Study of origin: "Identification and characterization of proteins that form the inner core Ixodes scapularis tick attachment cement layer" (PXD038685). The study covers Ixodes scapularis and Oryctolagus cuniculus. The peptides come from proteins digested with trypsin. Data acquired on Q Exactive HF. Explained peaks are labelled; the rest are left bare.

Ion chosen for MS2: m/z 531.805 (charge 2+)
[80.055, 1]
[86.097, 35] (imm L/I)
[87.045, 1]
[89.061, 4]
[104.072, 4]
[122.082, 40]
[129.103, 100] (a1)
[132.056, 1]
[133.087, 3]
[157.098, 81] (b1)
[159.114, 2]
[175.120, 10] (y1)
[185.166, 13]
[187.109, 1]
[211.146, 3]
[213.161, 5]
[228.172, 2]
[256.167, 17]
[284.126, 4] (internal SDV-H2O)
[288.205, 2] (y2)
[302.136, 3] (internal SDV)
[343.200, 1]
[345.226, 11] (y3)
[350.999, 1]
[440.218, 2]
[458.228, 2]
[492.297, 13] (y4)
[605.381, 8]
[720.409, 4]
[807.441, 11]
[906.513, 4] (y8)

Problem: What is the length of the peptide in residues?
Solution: Residue count: 9.

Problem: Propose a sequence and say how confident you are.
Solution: (+43.01)-IISDVFGIR (prob. 90%)

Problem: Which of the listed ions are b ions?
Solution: b1.

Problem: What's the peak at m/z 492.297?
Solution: m/z 492.297 is due to y4, that is, the last 4 residues (FGIR), charge 1+.